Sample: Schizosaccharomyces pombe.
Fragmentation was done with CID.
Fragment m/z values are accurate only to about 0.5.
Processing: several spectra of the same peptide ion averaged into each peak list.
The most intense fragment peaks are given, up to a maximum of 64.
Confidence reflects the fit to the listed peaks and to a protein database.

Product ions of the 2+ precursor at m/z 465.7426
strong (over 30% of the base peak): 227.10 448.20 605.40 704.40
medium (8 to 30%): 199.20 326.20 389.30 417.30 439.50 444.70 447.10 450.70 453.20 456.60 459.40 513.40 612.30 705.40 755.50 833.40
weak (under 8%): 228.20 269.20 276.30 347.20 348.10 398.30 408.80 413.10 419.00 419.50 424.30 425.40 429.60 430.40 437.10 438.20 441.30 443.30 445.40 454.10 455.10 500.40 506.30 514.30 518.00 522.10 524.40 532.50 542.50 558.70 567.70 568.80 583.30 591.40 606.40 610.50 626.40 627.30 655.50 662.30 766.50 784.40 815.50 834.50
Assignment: PEVSELEK
Assignment confidence: confident
Modifications: none
Formula: C40H67N9O16
Calculated monoisotopic mass: 929.4706 Da
Share of listed intensity explained: 53%
Protein: Small ribosomal subunit protein eS17B (rps1702, Q9P7J6)
Organism: Schizosaccharomyces pombe
Residues the ladder does not order: S4-E5
Matched peaks: 199.20: a(2) | 227.10: b(2) | 276.30: y(2) | 326.20: b(3) | 389.30: y(3) | 417.30: y(7)++ | 456.60: prec-H2O++ | 605.40: y(5) | 606.40: y(5) iso1 | 704.40: y(6) | 705.40: y(6) iso1 | 784.40: b(7) | 815.50: y(7)-H2O | 833.40: y(7) | 834.50: y(7) iso1